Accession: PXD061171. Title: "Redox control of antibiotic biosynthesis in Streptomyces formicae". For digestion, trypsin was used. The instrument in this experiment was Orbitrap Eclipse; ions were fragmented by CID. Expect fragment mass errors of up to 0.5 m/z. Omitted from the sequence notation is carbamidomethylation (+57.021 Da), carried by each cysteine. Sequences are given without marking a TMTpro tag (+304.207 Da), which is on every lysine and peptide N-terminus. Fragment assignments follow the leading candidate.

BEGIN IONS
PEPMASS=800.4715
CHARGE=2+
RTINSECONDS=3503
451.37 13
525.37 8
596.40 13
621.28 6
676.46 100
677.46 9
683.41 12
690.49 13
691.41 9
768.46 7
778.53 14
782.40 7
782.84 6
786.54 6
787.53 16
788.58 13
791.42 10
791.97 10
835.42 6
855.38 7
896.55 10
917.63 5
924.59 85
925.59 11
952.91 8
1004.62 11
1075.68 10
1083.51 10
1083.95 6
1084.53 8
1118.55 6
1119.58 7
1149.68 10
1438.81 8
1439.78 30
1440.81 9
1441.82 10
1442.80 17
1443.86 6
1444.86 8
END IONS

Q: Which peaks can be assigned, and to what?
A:
| m/z | ion |
|---|---|
| 451.37 | y1 +K |
| 676.46 | y4 +PGA |
| 917.63 | y6 +LQ |
| 1004.62 | y7 +S |
| 1075.68 | y8 +A |
| 525.37 | b2 +GY |
| 596.40 | b3 +A |
| 683.41 | b4 +S |
| 924.59 | b6 +LQ |
| 1149.68 | b9 +PGA |
| 786.54 | y5-H2O |
| 787.53 | y5-NH3 |
| 778.53 | b5-H2O |
| 768.46 | a5 |
| 896.55 | a6 |
| 791.42 | precursor-H2O++ |
| 677.46 | y4 iso1 |
| 925.59 | b6 iso1 |

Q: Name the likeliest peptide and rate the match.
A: GYASLQPGAK, probability 99%

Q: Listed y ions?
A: y1, y4, y6, y7 and y8.

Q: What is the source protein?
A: Secreted protein (KY5_6564, A0A291QJ30), residues 110 to 119.

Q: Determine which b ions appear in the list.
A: b2, b3, b4, b6 and b9.